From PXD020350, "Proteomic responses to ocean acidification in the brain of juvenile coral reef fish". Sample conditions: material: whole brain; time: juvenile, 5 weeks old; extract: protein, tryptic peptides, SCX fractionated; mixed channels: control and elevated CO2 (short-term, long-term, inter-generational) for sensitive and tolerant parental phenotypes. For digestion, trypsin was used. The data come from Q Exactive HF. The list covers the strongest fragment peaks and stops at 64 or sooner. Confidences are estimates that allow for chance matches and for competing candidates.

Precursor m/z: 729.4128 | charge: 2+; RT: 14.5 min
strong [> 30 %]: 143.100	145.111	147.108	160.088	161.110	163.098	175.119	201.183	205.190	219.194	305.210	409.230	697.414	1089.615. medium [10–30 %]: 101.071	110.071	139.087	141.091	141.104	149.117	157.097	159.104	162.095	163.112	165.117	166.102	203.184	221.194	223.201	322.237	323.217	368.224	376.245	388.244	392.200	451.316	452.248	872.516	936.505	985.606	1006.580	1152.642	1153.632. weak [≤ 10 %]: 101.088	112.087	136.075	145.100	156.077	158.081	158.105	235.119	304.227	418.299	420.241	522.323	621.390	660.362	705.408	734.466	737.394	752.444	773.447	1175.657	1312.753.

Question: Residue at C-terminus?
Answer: R (arginine).

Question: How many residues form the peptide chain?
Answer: A total of 10 residues.

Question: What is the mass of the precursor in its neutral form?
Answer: 1456.811 Da, found by subtracting 1.00728 from the m/z and multiplying the difference by 2.

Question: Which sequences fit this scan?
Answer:
1. [+304.2054]-M[+15.9949]GSQIVIPHR [99%]

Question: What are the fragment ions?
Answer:
175.119 → y1
409.230 → y3
697.414 → prec-CH4SO++
305.210 → cleaved tag
110.071 → imm(H)
1006.580 → y9
452.248 → b1
392.200 → y3-NH3
872.516 → b6-CH4SO
101.071 → imm(Q)
936.505 → b6
621.390 → y5
773.447 → b5-CH4SO
522.323 → y4
112.087 → imm(R-NH3)
734.466 → y6
660.362 → b4-CH4SO

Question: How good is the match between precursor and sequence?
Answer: The calculated m/z equals 729.4136; accordingly, the error equals -1.1 ppm.

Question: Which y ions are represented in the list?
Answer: y1, y3, y4, y5, y6 and y9.